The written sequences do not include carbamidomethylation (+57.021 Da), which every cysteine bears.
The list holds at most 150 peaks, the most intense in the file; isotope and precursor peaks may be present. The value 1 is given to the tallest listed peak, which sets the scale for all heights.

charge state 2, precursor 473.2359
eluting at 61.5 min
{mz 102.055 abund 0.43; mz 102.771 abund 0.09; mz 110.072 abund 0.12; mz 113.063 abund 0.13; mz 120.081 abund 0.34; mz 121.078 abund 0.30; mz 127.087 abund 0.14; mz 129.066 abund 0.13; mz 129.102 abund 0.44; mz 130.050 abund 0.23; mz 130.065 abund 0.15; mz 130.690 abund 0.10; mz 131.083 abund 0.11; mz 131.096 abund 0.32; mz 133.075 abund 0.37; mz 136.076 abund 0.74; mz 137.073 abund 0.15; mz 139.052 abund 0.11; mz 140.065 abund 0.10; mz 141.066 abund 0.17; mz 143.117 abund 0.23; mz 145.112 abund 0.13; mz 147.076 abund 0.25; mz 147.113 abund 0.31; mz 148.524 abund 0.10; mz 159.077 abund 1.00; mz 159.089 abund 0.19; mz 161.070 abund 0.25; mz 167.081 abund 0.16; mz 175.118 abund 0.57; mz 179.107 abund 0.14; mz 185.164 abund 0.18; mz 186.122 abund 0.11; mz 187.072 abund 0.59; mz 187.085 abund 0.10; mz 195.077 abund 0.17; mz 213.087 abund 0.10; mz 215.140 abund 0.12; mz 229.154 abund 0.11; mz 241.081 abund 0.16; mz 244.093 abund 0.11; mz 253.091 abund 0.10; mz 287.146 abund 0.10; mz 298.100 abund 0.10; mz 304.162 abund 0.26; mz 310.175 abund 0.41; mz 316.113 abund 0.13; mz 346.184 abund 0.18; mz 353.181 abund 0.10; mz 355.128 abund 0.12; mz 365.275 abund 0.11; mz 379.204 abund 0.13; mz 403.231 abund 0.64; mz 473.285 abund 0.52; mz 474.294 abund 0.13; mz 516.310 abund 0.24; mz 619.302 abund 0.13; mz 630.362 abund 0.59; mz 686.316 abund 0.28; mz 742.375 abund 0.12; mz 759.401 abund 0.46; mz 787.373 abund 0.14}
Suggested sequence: DAENIVER - almost certain
Modified residues: none
Formula: C38H64N12O16
Monoisotopic mass: 944.4563 Da
Error: +1.0 ppm
Bonds covered: 6 of 7
Precursor neutral mass: 944.457 Da
Peak annotations: 102.055 [imm. E], 159.077 [a_2], 175.118 [y_1], 187.072 [b_2], 298.100 [b_3-H2O], 304.162 [y_2], 316.113 [b_3], 403.231 [y_3], 516.310 [y_4], 630.362 [y_5], 742.375 [y_6-NH3], 759.401 [y_6]

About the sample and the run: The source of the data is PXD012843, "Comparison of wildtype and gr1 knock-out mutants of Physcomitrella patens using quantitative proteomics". The sample was taken from Physcomitrium patens. Experimental condition: material: protonema; treatment: high light; time: 1 h; mixed genotypes: wild type background (plastid roGFP2 sensor line) and gr1 knockout. Proteolytic enzyme: trypsin. The instrument was Q Exactive, and the fragmentation method was HCD.